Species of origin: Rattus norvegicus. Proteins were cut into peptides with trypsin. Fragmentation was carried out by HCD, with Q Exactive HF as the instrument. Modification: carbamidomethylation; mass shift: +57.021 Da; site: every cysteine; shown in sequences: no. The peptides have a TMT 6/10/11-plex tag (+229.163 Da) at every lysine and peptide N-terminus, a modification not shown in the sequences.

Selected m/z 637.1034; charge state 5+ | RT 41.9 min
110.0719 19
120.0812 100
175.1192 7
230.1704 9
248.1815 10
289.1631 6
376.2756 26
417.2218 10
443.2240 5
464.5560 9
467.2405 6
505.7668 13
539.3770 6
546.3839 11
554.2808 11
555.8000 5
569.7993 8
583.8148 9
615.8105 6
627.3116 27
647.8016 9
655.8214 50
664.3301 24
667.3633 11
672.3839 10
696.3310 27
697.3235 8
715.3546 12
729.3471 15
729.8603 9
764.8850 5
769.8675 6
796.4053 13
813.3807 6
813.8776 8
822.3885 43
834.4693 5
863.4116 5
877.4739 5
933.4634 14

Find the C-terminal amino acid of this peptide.
Residue: arginine (R).

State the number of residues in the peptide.
A total of 25 residues.

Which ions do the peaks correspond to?
175.1192 y1 +R; 289.1631 y3 +GG; 417.2218 y4 +Q; 554.2808 y5 +H; 667.3633 y6 +L; 796.4053 y7 +E; 933.4634 y8 +H; 467.2405 y8 2+; 647.8016 y11 2+ +DM(+15.99)V; 696.3310 y12 2+ +P; 464.5560 y12 3+; 769.8675 y13 2+ +F; 505.7668 b6 2+; 569.7993 b7 2+ +Q; 627.3116 b8 2+ +D; 655.8214 b9 2+ +G; 729.3471 b10 2+ +F; 764.8850 b11 2+ +A; 822.3885 b12 2+ +D; 664.3301 y12-CH4SO 2+; 813.3807 b12-H2O 2+; 813.8776 b12-NH3 2+; 110.0719 Imm-H; 120.0812 Imm-F; 230.1704 cleaved tag

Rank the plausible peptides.
RDFTFNQDGFADFPDM(+15.99)VHELHQGGR (confidence 0.99)

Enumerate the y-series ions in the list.
y1, y3, y4, y5, y6, y7, y8, y11, y12 and y13.